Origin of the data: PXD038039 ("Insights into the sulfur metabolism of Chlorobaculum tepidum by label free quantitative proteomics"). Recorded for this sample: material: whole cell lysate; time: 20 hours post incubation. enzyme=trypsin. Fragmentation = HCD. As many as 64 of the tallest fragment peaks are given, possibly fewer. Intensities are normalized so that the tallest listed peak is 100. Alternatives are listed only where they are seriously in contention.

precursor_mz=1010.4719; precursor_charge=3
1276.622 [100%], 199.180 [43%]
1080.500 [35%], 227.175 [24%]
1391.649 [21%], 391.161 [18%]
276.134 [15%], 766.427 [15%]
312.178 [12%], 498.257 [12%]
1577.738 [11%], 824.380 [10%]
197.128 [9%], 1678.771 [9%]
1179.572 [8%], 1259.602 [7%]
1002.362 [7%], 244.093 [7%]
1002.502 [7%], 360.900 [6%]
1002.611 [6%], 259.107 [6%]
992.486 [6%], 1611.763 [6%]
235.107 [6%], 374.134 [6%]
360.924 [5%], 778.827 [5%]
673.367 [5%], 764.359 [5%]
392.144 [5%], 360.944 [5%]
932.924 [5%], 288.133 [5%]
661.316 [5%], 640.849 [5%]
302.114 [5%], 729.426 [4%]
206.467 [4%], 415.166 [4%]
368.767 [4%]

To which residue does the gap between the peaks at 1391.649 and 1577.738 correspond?
Observed difference: 186.089. Matching residue: tryptophan (W). Residue mass: 186.079.

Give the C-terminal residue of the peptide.
Arginine, R.

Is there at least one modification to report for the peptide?
No reportable modification.

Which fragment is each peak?
- 312.178: y_2
- 498.257: y_3
- 661.316: y_4
- 824.380: y_5
- 1080.500: y_8
- 1179.572: y_9
- 1276.622: y_10
- 1391.649: y_11
- 1577.738: y_12
- 1678.771: y_13
- 932.924: y_14^2
- 227.175: b_2
- 1259.602: y_10-NH3
- 199.180: a_2
- 197.128: int(PV)
- 244.093: int(QD)
- 276.134: int(FQ)
- 288.133: int(WT)
- 302.114: int(WD)
- 374.134: int(DFE-H2O)
- 391.161: int(FQD)
- 392.144: int(DFE)

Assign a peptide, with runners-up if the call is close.
IIFQDFEASNWTWDPVAGQYYWHR (secure, 99%)